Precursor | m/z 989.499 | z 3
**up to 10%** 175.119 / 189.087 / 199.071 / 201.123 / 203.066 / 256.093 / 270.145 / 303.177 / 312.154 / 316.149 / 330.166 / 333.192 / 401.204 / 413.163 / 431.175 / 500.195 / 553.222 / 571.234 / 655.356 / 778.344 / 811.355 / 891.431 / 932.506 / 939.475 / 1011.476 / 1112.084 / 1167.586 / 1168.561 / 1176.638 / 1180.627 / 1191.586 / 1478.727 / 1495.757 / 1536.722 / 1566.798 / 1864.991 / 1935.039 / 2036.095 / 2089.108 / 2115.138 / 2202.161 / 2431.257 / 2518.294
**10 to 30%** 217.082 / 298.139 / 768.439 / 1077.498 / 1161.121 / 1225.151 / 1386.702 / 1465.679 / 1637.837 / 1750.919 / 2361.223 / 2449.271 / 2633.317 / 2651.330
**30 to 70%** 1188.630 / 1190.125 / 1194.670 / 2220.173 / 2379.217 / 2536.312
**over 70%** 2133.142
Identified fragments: y1 175.119 | y8 768.439 | y13 1194.670 | y14(2+) 655.356 | y16 1495.757 | y17 1566.798 | y18 1637.837 | y19 1750.919 | y20(2+) 932.506 | y21 1935.039 | y22 2036.095 | y23 2133.142 | y24 2220.173 | y25(2+) 1161.121 | y27 2449.271 | y27(2+) 1225.151 | y28 2536.312 | y29 2651.330 | b2 217.082 | b3 316.149 | b4 431.175 | y16-17 1478.727 | y23-18 2115.138 | y24-18 2202.161 | y26-17 2361.223 | y26-18(2+) 1180.627 | y27-18 2431.257 | y28-18 2518.294 | y29-18 2633.317 | b2-18 199.071 | b3-18 298.139 | b4-18 413.163 | b5-18 500.195 | b6-18 571.234 | b26-17(2+) 1168.561 | a2 189.087 | internal-TV 201.123 | internal-DS 203.066 | internal-PTA 270.145
Likeliest peptide: DTVDSAGTSPTALLAAGEDAGAARPGAGTPLR
How sure: 0.99
Modifications: none; Elemental formula: C123H204N38O47; Calculated mass: 2965.4741 Da; Cleavages seen: 18 of 31; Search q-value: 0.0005; Source protein: Tumor protein p63-regulated gene 1-like protein isoform X2 (Tprg1l, A0A3L7I9N6); Taxon: Cricetulus griseus; Measured neutral mass: 2965.475 Da

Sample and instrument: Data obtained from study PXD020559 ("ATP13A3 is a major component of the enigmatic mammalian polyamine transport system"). This sample is of Cricetulus griseus origin. Sample conditions: strain: CHO cells; material: cells; extract: membrane fraction. enzyme=trypsin. These spectra were measured on Q Exactive HF. The software merged each recognised isotope cluster into one peak at charge 1.